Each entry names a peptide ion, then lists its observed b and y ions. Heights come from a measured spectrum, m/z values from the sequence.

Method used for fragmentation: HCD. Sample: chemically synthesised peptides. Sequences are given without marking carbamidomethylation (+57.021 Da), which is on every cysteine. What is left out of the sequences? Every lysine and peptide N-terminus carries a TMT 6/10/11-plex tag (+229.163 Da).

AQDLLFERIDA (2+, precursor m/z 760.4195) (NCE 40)
205.082/5% (y2);301.207/35% (b1);429.266/17% (b2);474.267/41% (y4);544.293/100% (b3);546.290/6% (y9^2);601.840/16% (b8^2);603.310/5% (y5);657.377/60% (b4);658.382/24% (b9^2);
715.896/16% (b10^2);750.378/8% (y6);770.461/56% (b5);863.462/6% (y7);917.529/13% (b6);976.546/29% (y8);1046.572/10% (b7);1091.573/5% (y9);1219.632/5% (y10)

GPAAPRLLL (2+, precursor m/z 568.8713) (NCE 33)
287.192/67% (b1);390.240/100% (b6^2);503.324/100% (b8^2);526.319/100% (b4);850.551/33% (y8)

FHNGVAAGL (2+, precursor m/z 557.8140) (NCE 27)
132.102/4% (y1);189.123/10% (y2);260.160/7% (y3);331.198/4% (y4);343.185/28% (b4^2);392.719/47% (b5^2);428.237/92% (b6^2);463.756/57% (b7^2);492.267/100% (b8^2);514.298/7% (b2);
628.340/3% (b3);685.362/2% (b4);784.430/14% (b5);855.467/6% (b6);926.505/3% (b7)

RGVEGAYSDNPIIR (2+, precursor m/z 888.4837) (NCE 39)
175.119/54% (y1);288.203/8% (y2);386.271/16% (b1);401.287/2% (y3);443.293/3% (b2);481.766/3% (b7^2);498.340/20% (y4);542.361/2% (b3);582.796/43% (b9^2);612.383/100% (y5);
639.817/64% (b10^2);671.404/15% (b4);688.344/21% (b11^2);727.410/4% (y6);728.425/3% (b5);744.886/8% (b12^2);799.462/3% (b6);801.428/6% (b13^2);814.442/3% (y7);962.526/3% (b7);
977.505/2% (y8);1048.542/3% (y9);1049.558/4% (b8);1105.564/11% (y10);1164.585/37% (b9);1234.606/3% (y11);1278.628/13% (b10);1333.675/1% (y12);1390.696/9% (y13);1488.764/2% (b12);
1601.849/4% (b13)

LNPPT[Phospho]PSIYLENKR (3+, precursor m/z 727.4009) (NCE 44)
175.119/35% (y1);266.692/1% (y2^2);323.714/7% (y3^2);343.254/53% (b1);388.235/3% (y4^2);444.777/3% (y5^2);457.297/100% (b2);526.309/4% (y6^2);532.377/2% (y2);554.350/9% (b3);
582.851/4% (y7^2);626.367/3% (y8^2);646.420/6% (y3);674.893/26% (y9^2);775.462/4% (y4);888.546/5% (y5);1051.610/7% (y6);1164.694/3% (y7);1251.726/4% (y8);1348.779/9% (y9)

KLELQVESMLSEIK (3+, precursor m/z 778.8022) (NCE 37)
294.218/3% (b1^2);350.760/3% (b2^2);376.276/43% (y1);415.281/30% (b3^2);471.823/20% (b4^2);489.360/32% (y2);535.852/100% (b5^2);585.387/48% (b6^2);587.428/5% (b1);618.402/21% (y3);
649.908/76% (b7^2);693.424/89% (b8^2);700.512/2% (b2);705.434/73% (y4);758.944/22% (b9^2);815.486/14% (b10^2);818.518/36% (y5);829.555/9% (b3);859.002/7% (b11^2);923.523/5% (b12^2);
942.639/8% (b4);949.559/12% (y6);980.065/2% (b13^2);1036.591/22% (y7);1070.697/11% (b5);1165.634/16% (y8);1169.766/4% (b6);1264.702/8% (y9);1298.808/5% (b7);1385.840/3% (b8);
1392.761/3% (y10);1505.845/2% (y11);1516.881/2% (b9)

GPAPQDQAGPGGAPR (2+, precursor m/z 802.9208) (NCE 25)
175.119/2% (y1);272.172/9% (y2);287.192/19% (b1);384.244/2% (b2);455.282/34% (b3);554.305/5% (y6);575.784/8% (y12^2);611.326/8% (y7);659.829/10% (y14^2);680.393/5% (b5);
682.363/5% (y8);795.420/100% (b6);810.422/92% (y9);923.478/5% (b7);925.449/3% (y10);994.516/11% (b8);1053.507/2% (y11);1150.560/27% (y12);1318.650/15% (y14);1333.670/13% (b13)

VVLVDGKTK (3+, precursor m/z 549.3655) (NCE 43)
329.239/100% (b1);376.276/44% (y1);428.307/70% (b2);446.305/34% (y4^2);477.323/24% (y2);503.818/4% (y5^2);541.391/48% (b3);553.353/6% (y6^2);609.895/4% (y7^2);640.460/10% (b4);
659.429/5% (y8^2);755.486/23% (b5);891.603/8% (y4);1006.630/5% (y5);1105.698/6% (y6)

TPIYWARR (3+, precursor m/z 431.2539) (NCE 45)
175.119/57% (y1);201.632/1% (y3^2);294.672/1% (y4^2);331.220/100% (y2);376.204/3% (y5^2);402.257/3% (y3);428.271/4% (b2);432.746/1% (y6^2);481.271/2% (y7^2);541.355/11% (b3);
588.336/3% (y4);704.418/2% (b4);751.400/3% (y5);864.484/1% (y6)

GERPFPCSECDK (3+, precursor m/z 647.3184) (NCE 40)
286.671/13% (b3^2);287.192/9% (b1);326.170/2% (y3^2);335.198/2% (b4^2);376.276/100% (y1);408.732/9% (b5^2);416.234/28% (b2);457.258/6% (b6^2);491.303/28% (y2);514.223/2% (y6^2);
537.274/9% (b7^2);562.749/13% (y7^2);572.335/24% (b3);580.790/7% (b8^2);645.311/16% (b9^2);651.333/49% (y3);669.388/3% (b4);684.810/1% (y9^2);725.326/6% (b10^2);762.860/5% (y10^2);
780.376/22% (y4);782.840/52% (b11^2);816.457/11% (b5);867.408/46% (y5);913.509/2% (b6);1027.439/23% (y6);1073.540/9% (b7);1124.491/45% (y7);1160.572/2% (b8);1271.560/4% (y8);
1289.615/6% (b9);1368.613/12% (y9);1564.672/7% (b11)

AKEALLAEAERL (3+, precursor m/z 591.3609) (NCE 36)
132.102/6% (y1);288.203/34% (y2);301.207/11% (b1);329.736/12% (b2^2);394.258/69% (b3^2);417.246/4% (y3);429.776/66% (b4^2);486.318/94% (b5^2);488.283/37% (y4);542.860/87% (b6^2);
578.379/84% (b7^2);617.325/12% (y5);642.900/100% (b8^2);678.419/49% (b9^2);688.362/42% (y6);736.438/15% (y11^2);742.940/43% (b10^2);801.446/32% (y7);914.531/14% (y8);971.629/5% (b5);
985.568/15% (y9);1114.610/5% (y10)

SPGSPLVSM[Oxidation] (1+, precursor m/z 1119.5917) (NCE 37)
166.053/5% (y1);253.085/9% (y2);317.202/100% (b1);352.154/4% (y3);414.255/3% (b2);471.276/33% (b3);558.308/97% (b4);562.291/8% (y5);655.361/13% (b5);768.445/69% (b6);
803.397/2% (y8);867.514/28% (b7);954.546/7% (b8)

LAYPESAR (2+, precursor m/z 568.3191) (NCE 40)
175.119/83% (y1);246.156/10% (y2);280.145/2% (y5^2);333.188/45% (y3);343.254/51% (b1);414.291/94% (b2);462.231/3% (y4);559.283/31% (y5);577.355/100% (b3);674.407/3% (b4);
722.347/13% (y6);793.384/32% (y7);803.450/19% (b5);890.482/6% (b6)

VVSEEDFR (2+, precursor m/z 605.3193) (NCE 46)
175.119/45% (y1);322.187/100% (y2);329.239/35% (b1);428.307/16% (b2);437.214/4% (y3);515.339/11% (b3);566.257/3% (y4);644.382/11% (b4);773.424/4% (b5);782.332/2% (y6);
881.400/2% (y7);888.451/6% (b6)